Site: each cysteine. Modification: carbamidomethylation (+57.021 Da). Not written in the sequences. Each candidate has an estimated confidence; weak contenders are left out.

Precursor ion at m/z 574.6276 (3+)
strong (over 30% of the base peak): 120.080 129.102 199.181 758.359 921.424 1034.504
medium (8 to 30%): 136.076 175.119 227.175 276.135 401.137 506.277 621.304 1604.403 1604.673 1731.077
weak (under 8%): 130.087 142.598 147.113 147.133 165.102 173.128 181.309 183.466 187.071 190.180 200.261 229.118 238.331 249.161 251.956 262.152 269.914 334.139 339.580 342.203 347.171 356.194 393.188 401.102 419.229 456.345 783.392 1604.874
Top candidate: LLDAFQLYHDIMSR 0.99
Chemical formula: C78H120N20O22S | Monoisotopic mass: 1720.8607 Da | Error: +0.2 ppm | Bond coverage: 10 of 13 | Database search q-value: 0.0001 | Protein match: Putative signal transducing adapter molecule (Stam) (G4VN39) | Residues: 383-396 | Observed mass: 1720.861 Da | Residues the ladder does not order: A4-Q6
What each peak is: 120.08 immonium F; 136.08 immonium Y; 175.12 y(1)+; 187.07 internal-DA; 199.18 a(2)+; 227.18 b(2)+; 229.12 internal-LD; 262.15 y(2)+; 276.14 internal-FQ; 334.14 internal-DAF; 342.20 b(3)+; 347.17 internal-AFQ; 393.19 y(3)+; 506.28 y(4)+; 621.30 y(5)+; 758.36 y(6)+; 921.42 y(7)+; 1034.50 y(8)+

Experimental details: The sample derives from Schistosoma mansoni. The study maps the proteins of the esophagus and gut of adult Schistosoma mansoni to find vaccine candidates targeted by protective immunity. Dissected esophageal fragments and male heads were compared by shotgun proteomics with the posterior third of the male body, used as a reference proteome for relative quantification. Conditions of this sample: material: esophageal fragment; time: adult, 45 days after mouse infection. Digestion protease: trypsin.